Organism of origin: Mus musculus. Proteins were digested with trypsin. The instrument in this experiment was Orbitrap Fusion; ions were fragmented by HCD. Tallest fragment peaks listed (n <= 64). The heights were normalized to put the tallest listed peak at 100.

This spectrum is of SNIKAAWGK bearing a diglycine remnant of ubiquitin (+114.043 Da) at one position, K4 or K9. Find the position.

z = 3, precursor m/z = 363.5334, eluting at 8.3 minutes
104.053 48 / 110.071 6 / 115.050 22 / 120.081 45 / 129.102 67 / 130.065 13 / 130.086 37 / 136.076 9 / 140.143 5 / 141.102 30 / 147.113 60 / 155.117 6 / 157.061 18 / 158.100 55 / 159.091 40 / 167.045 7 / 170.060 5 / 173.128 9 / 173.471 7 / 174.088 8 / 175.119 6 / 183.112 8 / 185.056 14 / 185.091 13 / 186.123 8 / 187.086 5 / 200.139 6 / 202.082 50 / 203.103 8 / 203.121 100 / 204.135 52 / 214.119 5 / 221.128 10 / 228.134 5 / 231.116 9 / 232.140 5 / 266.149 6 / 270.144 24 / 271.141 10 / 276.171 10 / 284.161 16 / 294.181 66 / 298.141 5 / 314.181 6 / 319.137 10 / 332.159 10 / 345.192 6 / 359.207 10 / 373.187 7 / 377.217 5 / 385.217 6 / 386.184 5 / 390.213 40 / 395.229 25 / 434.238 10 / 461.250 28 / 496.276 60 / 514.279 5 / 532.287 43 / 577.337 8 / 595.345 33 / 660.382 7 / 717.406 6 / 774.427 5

Supporting ion data: y1 at 147.113, y2 at 204.135 and y5 at 532.287. Fit: K4, not K9. Assigned site K4: SNIK[GG]AAWGK.

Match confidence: almost certain
Interpreted peaks:
  147.113 y1
  204.135 y2
  390.213 y3
  461.250 y4
  532.287 y5
  774.427 y6
  202.082 b2
  129.102 y1-H2O
  130.086 y1-NH3
  186.123 y2-H2O
  373.187 y3-NH3
  185.056 b2-NH3
  298.141 b3-NH3
  174.088 a2
  385.217 internal-K[GG]AA
  386.184 internal-AAWG
  159.091 imm(W)